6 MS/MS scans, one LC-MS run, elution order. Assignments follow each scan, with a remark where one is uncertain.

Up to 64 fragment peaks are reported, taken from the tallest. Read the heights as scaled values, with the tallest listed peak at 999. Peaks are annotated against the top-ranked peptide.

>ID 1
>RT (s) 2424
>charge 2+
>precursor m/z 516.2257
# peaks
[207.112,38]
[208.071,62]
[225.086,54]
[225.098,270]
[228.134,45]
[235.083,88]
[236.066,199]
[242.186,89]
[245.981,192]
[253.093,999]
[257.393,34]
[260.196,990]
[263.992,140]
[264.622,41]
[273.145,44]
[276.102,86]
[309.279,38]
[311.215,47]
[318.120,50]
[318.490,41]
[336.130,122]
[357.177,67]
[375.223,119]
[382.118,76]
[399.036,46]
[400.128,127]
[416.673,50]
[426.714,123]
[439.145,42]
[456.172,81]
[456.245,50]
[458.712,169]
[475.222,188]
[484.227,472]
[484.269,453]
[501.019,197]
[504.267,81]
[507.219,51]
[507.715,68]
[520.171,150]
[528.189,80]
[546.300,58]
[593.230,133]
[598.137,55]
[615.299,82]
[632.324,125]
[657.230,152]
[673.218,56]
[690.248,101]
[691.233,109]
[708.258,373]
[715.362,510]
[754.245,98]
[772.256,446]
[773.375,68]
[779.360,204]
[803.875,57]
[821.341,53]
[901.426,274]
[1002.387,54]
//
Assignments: no ion series assigned
Ranked matches: not identified
Observed mass: 1030.437 Da

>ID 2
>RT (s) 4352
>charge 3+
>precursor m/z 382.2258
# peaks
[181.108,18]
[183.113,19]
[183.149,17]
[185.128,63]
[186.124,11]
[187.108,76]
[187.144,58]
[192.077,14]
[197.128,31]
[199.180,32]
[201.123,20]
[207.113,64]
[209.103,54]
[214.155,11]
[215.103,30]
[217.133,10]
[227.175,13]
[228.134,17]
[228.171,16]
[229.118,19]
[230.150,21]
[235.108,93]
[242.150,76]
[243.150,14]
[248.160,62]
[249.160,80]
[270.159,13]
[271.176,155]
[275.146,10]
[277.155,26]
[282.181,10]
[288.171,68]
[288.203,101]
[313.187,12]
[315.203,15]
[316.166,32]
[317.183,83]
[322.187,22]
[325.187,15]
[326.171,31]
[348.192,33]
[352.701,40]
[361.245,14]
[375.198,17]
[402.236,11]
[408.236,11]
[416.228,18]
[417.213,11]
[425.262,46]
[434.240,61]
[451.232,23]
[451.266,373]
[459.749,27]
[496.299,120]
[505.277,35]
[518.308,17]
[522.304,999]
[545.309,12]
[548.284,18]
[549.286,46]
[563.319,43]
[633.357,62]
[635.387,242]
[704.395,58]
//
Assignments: no ion series assigned
Ranked matches: no peptide assigned
Observed mass: 1143.656 Da
Part of the spectrum fits: GAIAYIR (2+, m/z 382.23): 242.150 is b3, 288.203 is y2, 313.187 is b4, 451.266 is y3, 522.304 is y4, 635.387 is y5

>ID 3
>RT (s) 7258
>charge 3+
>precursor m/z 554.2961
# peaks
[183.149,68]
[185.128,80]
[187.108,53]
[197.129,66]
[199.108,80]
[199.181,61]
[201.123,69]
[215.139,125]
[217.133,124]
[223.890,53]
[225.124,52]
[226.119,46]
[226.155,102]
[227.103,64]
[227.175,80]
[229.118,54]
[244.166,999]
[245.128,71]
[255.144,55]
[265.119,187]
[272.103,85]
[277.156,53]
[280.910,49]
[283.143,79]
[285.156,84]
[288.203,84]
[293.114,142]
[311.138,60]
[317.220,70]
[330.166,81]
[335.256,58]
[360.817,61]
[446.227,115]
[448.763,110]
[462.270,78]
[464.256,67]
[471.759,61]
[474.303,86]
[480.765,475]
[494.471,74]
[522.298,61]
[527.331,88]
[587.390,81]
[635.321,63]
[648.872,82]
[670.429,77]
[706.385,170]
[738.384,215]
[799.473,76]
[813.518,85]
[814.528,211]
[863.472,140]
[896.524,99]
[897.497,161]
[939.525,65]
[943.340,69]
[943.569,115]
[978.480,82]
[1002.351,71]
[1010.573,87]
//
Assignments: no ion series assigned
Ranked matches: unknown
Observed mass: 1659.866 Da

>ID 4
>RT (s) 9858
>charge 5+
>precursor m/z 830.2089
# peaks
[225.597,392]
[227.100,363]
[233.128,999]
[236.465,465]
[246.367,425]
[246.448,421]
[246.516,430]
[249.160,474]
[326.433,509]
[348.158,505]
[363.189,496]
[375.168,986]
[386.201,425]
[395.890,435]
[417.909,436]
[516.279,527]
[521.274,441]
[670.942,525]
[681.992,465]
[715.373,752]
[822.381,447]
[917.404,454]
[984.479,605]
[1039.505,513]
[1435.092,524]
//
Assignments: no ion series assigned
Ranked matches: unassigned
Observed mass: 4146.008 Da

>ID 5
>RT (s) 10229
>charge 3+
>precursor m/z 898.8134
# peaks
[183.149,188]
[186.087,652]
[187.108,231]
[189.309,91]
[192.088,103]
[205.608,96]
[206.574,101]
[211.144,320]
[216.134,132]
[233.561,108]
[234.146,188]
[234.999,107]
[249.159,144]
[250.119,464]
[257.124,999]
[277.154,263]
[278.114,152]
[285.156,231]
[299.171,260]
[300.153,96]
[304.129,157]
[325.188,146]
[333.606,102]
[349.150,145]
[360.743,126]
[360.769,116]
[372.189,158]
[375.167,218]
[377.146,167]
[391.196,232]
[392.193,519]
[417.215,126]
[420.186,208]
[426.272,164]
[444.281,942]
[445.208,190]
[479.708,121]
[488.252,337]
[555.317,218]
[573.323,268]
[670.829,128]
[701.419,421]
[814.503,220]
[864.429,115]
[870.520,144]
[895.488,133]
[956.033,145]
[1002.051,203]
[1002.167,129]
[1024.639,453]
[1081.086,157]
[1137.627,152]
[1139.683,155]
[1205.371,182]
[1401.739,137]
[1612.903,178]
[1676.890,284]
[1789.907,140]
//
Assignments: no ion series assigned
Ranked matches: no confident match
Observed mass: 2693.418 Da
Part of the spectrum fits: AANYLSVGQIYLM(ox)DNPLLKEPLSK (3+, m/z 898.48): 234.146 is y2, 257.124 is b3, 420.186 is b4, 444.281 is y4, 573.323 is y5, 701.419 is y6, 814.503 is y7, 1024.639 is y9, 1676.890 is y14

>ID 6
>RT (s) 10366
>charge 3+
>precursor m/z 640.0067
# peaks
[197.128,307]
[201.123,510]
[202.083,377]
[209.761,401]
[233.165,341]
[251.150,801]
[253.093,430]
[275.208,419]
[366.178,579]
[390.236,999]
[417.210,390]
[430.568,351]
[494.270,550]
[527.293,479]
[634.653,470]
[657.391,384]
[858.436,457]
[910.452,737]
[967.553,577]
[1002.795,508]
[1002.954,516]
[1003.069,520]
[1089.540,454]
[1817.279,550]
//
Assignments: no ion series assigned
Ranked matches: no confident match
Observed mass: 1916.998 Da

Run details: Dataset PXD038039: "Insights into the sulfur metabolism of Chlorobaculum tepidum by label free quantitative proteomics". Organism: Chlorobaculum tepidum TLS. For digestion, trypsin was used. Fragmentation was carried out by HCD.